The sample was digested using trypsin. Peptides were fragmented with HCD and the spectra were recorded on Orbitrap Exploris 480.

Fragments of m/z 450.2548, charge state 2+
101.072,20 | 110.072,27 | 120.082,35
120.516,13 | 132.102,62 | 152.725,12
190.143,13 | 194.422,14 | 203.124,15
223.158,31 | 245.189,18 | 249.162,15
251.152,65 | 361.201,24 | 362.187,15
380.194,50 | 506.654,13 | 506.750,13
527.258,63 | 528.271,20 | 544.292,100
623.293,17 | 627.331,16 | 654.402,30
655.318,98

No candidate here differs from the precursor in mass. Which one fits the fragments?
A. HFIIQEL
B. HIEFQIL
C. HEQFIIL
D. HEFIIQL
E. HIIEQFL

Pick B, HIEFQIL. b and y ions matched: 1 for A, 6 for B, 3 for C, 2 for D and 2 for E.

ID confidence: firm
Interpreted peaks: 132.102 y1 | 245.189 y2 | 251.152 b2 | 380.194 b3 | 527.258 b4 | 655.318 b5 | 362.187 b3-H2O | 223.158 a2 | 627.331 a5 | 101.072 imm. Q | 110.072 imm. H | 120.082 imm. F